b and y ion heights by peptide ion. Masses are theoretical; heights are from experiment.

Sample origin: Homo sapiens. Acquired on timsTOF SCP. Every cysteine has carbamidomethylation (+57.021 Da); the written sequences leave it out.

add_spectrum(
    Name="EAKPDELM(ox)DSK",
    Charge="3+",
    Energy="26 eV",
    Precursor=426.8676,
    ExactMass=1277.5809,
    mz_array=np.array([234.145, 329.182, 349.172, 426.235, 475.710, 496.207, 523.229, 541.262, 609.291, 670.304, 738.334, 783.388, 930.424, 950.414]),
    intensity_array=np.array([261, 397, 553, 278, 308, 999, 278, 245, 245, 169, 89, 281, 109, 314]),
    ann=["y2", "b3", "y3", "b4", "y8²⁺", "y4", "b9²⁺", "b5", "y5", "b6", "y6", "b7", "b8", "y8"]
)

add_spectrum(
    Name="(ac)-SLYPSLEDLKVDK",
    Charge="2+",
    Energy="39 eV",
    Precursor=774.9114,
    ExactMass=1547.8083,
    mz_array=np.array([243.134, 262.140, 361.208, 406.197, 489.303, 503.250, 590.282, 602.387, 703.366, 717.414, 846.457, 959.541, 1046.573, 1143.626, 1306.689]),
    intensity_array=np.array([380, 678, 565, 999, 511, 285, 719, 434, 416, 589, 648, 345, 220, 571, 505]),
    ann=["b2", "y2", "y3", "b3", "y4", "b4", "b5", "y5", "b6", "y6", "y7", "y8", "y9", "y10", "y11"]
)

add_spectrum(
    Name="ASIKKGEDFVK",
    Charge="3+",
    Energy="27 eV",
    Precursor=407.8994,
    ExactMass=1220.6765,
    mz_array=np.array([393.250, 400.255, 411.721, 475.769, 508.277, 528.350, 532.311, 538.293, 575.827, 585.372, 637.319, 694.341, 714.414, 822.436, 829.441, 950.531, 976.510]),
    intensity_array=np.array([686, 991, 610, 880, 356, 719, 999, 525, 838, 813, 169, 474, 626, 813, 406, 542, 102]),
    ann=["y3", "b4", "y7²⁺", "y8²⁺", "y4", "b5", "y9²⁺", "b10²⁺", "y10²⁺", "b6", "y5", "y6", "b7", "y7", "b8", "y8", "b9"]
)

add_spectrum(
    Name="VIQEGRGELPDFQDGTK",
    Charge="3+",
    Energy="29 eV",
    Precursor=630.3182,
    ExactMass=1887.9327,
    mz_array=np.array([213.160, 341.218, 420.209, 435.227, 454.211, 491.769, 510.753, 548.267, 695.336, 710.347, 735.373, 774.868, 810.363, 821.397, 838.897, 869.448, 895.439, 907.416, 982.532]),
    intensity_array=np.array([96, 128, 92, 153, 726, 202, 159, 341, 165, 222, 122, 202, 135, 196, 999, 20, 94, 351, 145]),
    ann=["b2", "b3", "y4", "b8²⁺", "y8²⁺", "b9²⁺", "y9²⁺", "y5", "y6", "y13²⁺", "b13²⁺", "y14²⁺", "y7", "b15²⁺", "y15²⁺", "b8", "y16²⁺", "y8", "b9"]
)

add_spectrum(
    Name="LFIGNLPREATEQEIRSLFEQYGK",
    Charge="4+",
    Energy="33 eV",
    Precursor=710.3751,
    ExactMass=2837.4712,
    mz_array=np.array([261.160, 374.244, 495.256, 620.838, 658.392, 749.388, 771.367, 856.454, 1172.618]),
    intensity_array=np.array([982, 939, 999, 810, 448, 853, 689, 844, 77]),
    ann=["b2", "b3", "y4", "y10²⁺", "b6", "y12²⁺", "y6", "b15²⁺", "b20²⁺"]
)

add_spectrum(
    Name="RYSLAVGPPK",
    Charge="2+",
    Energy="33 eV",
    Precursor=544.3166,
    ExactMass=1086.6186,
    mz_array=np.array([244.166, 320.172, 341.218, 398.240, 407.204, 497.308, 591.325, 690.393, 747.415, 844.468, 931.525, 941.520]),
    intensity_array=np.array([190, 179, 999, 227, 210, 255, 699, 313, 282, 169, 93, 214]),
    ann=["y2", "b2", "y3", "y4", "b3", "y5", "b5", "b6", "b7", "b8", "y9", "b9"]
)

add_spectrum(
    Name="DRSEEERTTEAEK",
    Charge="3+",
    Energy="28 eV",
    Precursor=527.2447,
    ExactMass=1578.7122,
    mz_array=np.array([373.651, 482.241, 502.226, 546.762, 552.749, 577.283, 617.253, 617.271, 652.789, 717.311, 834.432]),
    intensity_array=np.array([430, 999, 315, 719, 50, 240, 769, 904, 724, 724, 789]),
    ann=["b6²⁺", "y8²⁺", "b8²⁺", "y9²⁺", "b9²⁺", "y5", "b5", "b10²⁺", "b11²⁺", "b12²⁺", "y7"]
)

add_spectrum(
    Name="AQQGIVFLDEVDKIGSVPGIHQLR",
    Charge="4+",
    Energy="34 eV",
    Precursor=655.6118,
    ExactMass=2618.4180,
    mz_array=np.array([416.262, 553.320, 710.407, 723.426, 820.479, 1063.601, 1315.653, 1613.853]),
    intensity_array=np.array([619, 395, 999, 945, 635, 248, 70, 70]),
    ann=["y3", "y4", "y13²⁺", "y6", "y7", "y10", "b12", "b15"]
)

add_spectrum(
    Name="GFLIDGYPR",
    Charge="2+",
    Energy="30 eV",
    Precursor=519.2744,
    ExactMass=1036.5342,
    mz_array=np.array([272.172, 318.181, 431.265, 435.235, 492.257, 607.283, 720.367, 833.452]),
    intensity_array=np.array([336, 225, 126, 220, 498, 999, 571, 406]),
    ann=["y2", "b3", "b4", "y3", "y4", "y5", "y6", "y7"]
)

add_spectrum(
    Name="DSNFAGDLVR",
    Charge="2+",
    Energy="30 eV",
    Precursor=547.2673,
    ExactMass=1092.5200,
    mz_array=np.array([317.109, 387.271, 464.178, 502.298, 535.215, 559.320, 630.357, 707.263, 777.425, 891.468]),
    intensity_array=np.array([132, 268, 165, 158, 211, 250, 999, 191, 217, 268]),
    ann=["b3", "y3", "b4", "y4", "b5", "y5", "y6", "b7", "y7", "y8"]
)